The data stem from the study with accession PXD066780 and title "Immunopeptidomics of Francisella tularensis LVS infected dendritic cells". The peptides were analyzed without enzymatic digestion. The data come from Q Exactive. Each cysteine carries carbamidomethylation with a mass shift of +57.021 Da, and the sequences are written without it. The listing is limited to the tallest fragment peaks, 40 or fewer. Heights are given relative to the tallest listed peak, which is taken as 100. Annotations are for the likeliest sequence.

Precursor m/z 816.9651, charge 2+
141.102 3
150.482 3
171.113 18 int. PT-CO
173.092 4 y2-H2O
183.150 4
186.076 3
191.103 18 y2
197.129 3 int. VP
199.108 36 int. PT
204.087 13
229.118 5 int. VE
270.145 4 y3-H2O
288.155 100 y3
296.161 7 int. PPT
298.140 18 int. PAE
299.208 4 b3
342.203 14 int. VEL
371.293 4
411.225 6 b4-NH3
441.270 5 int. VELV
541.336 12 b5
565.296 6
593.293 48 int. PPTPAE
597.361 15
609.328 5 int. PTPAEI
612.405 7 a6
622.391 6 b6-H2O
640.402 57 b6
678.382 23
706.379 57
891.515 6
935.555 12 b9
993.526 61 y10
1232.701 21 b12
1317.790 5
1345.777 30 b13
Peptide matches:
1) AKVELVPPTPAEIPTA, 0.90
Molecular formula: C75H125N17O23; Theoretical neutral mass: 1631.9134 Da; Share of listed intensity explained: 78%; Species: Mus musculus; Measured neutral mass: 1631.916 Da